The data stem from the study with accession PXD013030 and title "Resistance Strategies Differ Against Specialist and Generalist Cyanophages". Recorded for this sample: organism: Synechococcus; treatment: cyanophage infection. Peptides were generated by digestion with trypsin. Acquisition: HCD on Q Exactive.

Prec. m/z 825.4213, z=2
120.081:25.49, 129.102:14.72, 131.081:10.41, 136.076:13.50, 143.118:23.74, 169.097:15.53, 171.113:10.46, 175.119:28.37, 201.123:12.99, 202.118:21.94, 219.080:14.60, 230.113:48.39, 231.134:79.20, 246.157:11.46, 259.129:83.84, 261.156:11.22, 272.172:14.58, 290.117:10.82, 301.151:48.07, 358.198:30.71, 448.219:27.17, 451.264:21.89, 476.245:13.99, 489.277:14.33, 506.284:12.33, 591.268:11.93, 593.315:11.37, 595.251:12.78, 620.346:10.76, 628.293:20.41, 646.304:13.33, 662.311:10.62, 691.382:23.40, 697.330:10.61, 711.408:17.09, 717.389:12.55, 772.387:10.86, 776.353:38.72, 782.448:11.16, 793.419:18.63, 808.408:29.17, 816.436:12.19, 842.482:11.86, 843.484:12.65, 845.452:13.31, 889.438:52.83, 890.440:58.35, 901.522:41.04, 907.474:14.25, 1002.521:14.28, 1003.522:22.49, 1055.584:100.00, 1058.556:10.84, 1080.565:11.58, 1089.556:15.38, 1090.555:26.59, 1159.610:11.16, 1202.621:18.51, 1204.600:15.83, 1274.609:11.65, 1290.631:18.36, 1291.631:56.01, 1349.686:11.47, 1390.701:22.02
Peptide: (+57.02)-TAAFM(+15.99)PLQEVSINR [likely, 70%]
Observed mass: 1648.828 Da
Fragment matches:
y_1+: 175.12
y_4+: 489.28
y_6+: 717.39
y_7+: 845.45
y_9+: 1055.58
y_10+: 1202.62
y_11+: 1349.69
b_2+: 230.11
b_3+: 301.15
b_4+: 448.22
b_5+: 595.25
a_1+: 131.08
a_2+: 202.12
prec-CH4SO++: 793.42
F immonium: 120.08